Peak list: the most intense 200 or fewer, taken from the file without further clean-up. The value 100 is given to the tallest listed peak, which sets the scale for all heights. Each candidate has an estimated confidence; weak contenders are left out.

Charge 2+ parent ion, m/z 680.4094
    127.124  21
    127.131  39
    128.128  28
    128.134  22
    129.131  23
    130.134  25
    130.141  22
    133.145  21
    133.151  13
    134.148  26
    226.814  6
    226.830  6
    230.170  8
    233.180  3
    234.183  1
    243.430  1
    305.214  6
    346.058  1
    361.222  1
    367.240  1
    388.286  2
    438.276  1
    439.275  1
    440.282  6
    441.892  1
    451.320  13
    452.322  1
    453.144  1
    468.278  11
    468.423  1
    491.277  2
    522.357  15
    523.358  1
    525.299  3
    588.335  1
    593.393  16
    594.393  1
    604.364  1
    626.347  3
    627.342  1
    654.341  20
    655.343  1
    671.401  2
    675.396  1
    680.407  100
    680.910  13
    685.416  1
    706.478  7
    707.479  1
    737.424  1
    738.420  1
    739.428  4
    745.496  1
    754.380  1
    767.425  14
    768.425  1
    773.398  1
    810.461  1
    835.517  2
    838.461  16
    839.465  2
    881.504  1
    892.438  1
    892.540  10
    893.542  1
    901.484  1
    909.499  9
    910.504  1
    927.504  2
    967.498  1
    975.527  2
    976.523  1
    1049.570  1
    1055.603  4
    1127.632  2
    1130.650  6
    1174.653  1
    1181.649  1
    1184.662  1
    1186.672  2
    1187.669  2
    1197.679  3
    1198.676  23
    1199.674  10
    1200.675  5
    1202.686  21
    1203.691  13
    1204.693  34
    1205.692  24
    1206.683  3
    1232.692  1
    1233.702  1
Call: (+304.21)-YGEIAAK(+304.21)
Match probability: 99%
Lower-ranked matches: none
Mods: a TMTpro tag on the N-terminus and a TMTpro tag on K7 | Theoretical neutral mass: 1358.8055 Da | Backbone bonds with an ion: 6 of 6 | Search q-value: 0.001 | Protein: Hemerythrin-like domain-containing protein (Bd3532, Q6MHK9) | Precursor neutral mass: 1358.804 Da
Peak identities: 127.124 tag reporter, 127.131 tag reporter, 128.128 tag reporter, 128.134 tag reporter, 129.131 tag reporter, 130.134 tag reporter, 130.141 tag reporter, 133.145 tag reporter, 133.151 tag reporter, 134.148 tag reporter, 305.214 intact tag, 440.282 a1+, 451.320 y1+, 452.322 y1+ 13C, 468.278 b1+, 522.357 y2+, 523.358 y2+ 13C, 525.299 b2+, 593.393 y3+, 594.393 y3+ 13C, 626.347 a3+, 654.341 b3+, 655.343 b3+ 13C, 671.401 parent-H2O++, 680.407 parent++, 680.910 parent++ 13C, 706.478 y4+, 707.479 y4+ 13C, 739.428 a4+, 767.425 b4+, 768.425 b4+ 13C, 810.461 a5+, 835.517 y5+, 838.461 b5+, 839.465 b5+ 13C, 881.504 a6+, 892.540 y6+, 893.542 y6+ 13C, 909.499 b6+, 910.504 b6+ 13C

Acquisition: Sample origin: Bdellovibrio bacteriovorus HD100. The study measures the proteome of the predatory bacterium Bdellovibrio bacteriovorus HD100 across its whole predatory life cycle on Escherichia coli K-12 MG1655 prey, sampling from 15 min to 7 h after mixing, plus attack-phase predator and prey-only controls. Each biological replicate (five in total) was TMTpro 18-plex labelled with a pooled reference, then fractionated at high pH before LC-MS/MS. Experimental condition: strain: HD100 and K-12 MG1655; material: cell pellet; genotype: wild type; medium: Ca/HEPES buffer. Enzymatic digestion was performed using trypsin. Data acquired on Orbitrap Fusion Lumos.